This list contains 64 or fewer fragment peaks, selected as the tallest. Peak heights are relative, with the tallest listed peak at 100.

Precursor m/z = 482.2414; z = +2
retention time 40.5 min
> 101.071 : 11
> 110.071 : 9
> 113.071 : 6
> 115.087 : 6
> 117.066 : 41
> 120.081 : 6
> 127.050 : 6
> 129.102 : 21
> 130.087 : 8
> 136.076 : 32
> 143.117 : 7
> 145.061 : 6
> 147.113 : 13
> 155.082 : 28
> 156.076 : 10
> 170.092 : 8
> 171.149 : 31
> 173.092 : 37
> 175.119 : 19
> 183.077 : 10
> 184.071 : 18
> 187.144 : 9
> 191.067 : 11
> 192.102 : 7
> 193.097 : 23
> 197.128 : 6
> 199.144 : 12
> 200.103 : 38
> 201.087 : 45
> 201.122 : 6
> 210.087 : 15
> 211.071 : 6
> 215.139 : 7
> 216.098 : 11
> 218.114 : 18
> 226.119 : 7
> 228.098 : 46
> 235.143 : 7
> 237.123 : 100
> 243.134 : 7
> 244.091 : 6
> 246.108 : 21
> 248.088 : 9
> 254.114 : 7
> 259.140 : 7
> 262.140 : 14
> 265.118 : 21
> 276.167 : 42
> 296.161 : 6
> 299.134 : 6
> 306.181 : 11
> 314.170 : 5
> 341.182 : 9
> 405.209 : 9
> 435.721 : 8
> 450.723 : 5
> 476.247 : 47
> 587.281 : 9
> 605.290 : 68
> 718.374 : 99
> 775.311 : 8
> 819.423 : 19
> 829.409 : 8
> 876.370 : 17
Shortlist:
  (+57.02)-STLEAETR [probable, 90%]
Precursor mass error: +1.4 ppm
Matched intensity: 40%
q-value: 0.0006
Order taken from the database: none
Identified fragments: 175.119 [y(1)+], 276.167 [y(2)+], 405.209 [y(3)+], 476.247 [y(4)+], 605.290 [y(5)+], 718.374 [y(6)+], 819.423 [y(7)+], 145.061 [b(1)+], 246.108 [b(2)+], 259.140 [y(2)-NH3+], 587.281 [y(5)-H2O+], 228.098 [b(2)-H2O+], 341.182 [b(3)-H2O+], 117.066 [a(1)+], 218.114 [a(2)+], 296.161 [int. LEA-H2O], 314.170 [int. LEA]

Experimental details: The sample is from Homo sapiens. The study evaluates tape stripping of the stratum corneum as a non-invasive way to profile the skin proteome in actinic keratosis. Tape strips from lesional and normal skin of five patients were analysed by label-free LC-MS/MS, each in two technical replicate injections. Conditions of this sample: material: skin stratum corneum (tape strip); clinical group: actinic keratosis lesion. Proteins were subjected to digestion with trypsin. Spectra were recorded on Q Exactive using HCD fragmentation.